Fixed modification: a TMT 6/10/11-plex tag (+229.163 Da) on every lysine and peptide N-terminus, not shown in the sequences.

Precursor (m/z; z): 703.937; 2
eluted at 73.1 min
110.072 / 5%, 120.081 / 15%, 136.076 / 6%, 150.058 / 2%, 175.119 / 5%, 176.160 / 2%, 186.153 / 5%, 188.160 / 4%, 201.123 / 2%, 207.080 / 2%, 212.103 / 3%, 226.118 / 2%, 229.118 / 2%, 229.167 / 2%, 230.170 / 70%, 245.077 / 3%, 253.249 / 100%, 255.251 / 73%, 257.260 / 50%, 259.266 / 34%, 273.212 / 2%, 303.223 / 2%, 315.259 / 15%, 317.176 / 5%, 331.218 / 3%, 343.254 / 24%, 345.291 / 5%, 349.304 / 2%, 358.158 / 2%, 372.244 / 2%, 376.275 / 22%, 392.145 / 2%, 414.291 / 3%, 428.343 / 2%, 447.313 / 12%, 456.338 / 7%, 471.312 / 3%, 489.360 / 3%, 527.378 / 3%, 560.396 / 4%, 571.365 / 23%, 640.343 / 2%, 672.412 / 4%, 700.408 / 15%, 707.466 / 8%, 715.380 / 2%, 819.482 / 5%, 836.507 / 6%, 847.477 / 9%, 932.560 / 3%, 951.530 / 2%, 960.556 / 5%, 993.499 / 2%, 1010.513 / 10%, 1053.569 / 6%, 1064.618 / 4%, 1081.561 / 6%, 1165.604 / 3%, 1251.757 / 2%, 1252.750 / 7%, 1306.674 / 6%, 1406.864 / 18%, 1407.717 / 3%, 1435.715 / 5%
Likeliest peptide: LIDEFLAK, probability 99%
Monoisotopic mass: 1405.8586 Da
Explained intensity: 42%
Bond coverage: 7 of 7
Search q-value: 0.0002
Precursor neutral mass: 1405.859 Da
Stretches of unproven order: none
Peak identities: 120.081 is imm. F, 230.170 is tag ion, 315.259 is a1, 343.254 is b1, 358.158 is IDE internal, 376.275 is y1, 392.145 is DEF internal, 428.343 is a2, 447.313 is y2, 456.338 is b2, 560.396 is y3, 571.365 is b3, 672.412 is a4, 700.408 is b4, 707.466 is y4, 819.482 is y5-NH3, 836.507 is y5, 847.477 is b5, 932.560 is a6, 951.530 is y6, 960.556 is b6, 1064.618 is y7, 1406.864 is precursor

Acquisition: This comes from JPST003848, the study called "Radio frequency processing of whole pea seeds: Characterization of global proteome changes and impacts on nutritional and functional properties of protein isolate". Organism: Lathyrus oleraceus subsp. oleraceus. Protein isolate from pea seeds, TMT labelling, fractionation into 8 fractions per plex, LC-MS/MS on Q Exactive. Recorded for this sample: material: seed protein isolate. Protease for the digest: trypsin. Acquired on Q Exactive.